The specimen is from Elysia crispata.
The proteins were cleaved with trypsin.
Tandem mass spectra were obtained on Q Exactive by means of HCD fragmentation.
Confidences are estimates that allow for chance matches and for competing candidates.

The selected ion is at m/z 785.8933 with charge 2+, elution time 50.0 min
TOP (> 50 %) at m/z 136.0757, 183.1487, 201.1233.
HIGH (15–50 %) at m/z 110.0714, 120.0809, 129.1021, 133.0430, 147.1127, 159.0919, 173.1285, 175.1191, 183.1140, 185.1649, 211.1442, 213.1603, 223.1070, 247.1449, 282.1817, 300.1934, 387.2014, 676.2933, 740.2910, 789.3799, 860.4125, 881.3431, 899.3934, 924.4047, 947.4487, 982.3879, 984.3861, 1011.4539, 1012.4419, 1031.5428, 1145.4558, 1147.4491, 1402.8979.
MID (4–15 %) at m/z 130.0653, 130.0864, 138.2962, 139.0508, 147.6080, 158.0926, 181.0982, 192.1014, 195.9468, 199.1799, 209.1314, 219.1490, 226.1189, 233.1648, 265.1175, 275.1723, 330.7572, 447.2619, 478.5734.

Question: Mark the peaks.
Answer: 120.0809 [imm F] | 158.0926 [y1-NH3+] | 173.1285 [a2+] | 175.1191 [y1+] | 183.1140 [b2-H2O+] | 201.1233 [b2+] | 282.1817 [b3-H2O+] | 300.1934 [b3+] | 387.2014 [y3-CH4SO+] | 447.2619 [b4+] | 676.2933 [y6-CH4SO+] | 740.2910 [y6+] | 789.3799 [y7-CH4SO+] | 860.4125 [y8-CH4SO+] | 924.4047 [y8+] | 947.4487 [y9-CH4SO+] | 1011.4539 [y9+]

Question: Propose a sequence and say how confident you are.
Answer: VTVFISAISSDM(+15.99)ER, very high, 99%

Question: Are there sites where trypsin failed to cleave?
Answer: Zero missed sites.

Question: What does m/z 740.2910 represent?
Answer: mz=740.2910; ion=y6+; description=the last 6 residues (SSDMER), charge 1+